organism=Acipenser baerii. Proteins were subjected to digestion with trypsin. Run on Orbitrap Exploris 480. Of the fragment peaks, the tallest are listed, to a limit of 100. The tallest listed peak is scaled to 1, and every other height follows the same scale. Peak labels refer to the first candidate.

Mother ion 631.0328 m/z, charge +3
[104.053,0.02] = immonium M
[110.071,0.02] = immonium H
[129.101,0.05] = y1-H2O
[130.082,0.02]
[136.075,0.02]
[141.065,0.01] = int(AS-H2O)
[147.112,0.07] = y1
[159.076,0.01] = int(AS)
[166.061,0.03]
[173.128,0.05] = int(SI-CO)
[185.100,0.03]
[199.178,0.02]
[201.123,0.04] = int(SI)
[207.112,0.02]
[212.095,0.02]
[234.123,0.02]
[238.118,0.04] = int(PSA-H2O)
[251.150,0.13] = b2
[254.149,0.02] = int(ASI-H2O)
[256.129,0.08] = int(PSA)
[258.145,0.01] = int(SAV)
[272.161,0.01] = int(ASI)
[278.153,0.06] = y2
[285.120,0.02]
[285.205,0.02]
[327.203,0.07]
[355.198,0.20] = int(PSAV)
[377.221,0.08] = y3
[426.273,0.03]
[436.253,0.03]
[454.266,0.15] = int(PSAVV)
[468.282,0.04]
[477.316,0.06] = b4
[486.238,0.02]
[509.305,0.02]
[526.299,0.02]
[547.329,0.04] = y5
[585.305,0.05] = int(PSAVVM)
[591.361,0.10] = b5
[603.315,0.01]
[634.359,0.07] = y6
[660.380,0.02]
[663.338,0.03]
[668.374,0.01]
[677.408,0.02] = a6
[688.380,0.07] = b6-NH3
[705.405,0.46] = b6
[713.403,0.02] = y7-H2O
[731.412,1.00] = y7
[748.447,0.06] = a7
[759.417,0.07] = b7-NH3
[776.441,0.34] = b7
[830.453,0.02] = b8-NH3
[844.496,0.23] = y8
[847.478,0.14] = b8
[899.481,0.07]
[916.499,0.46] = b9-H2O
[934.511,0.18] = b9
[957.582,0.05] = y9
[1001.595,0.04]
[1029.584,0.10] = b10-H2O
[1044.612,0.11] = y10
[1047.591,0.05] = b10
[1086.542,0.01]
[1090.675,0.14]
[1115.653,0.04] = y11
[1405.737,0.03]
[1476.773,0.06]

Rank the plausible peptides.
IHIINNAASILPSAVVMK, probability 0.99

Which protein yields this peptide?
Vitellogenin (EOD39_13742, A0A662YPA3, Acipenser ruthenus), residues 586 to 603 (other genes whose proteins hold it: 3).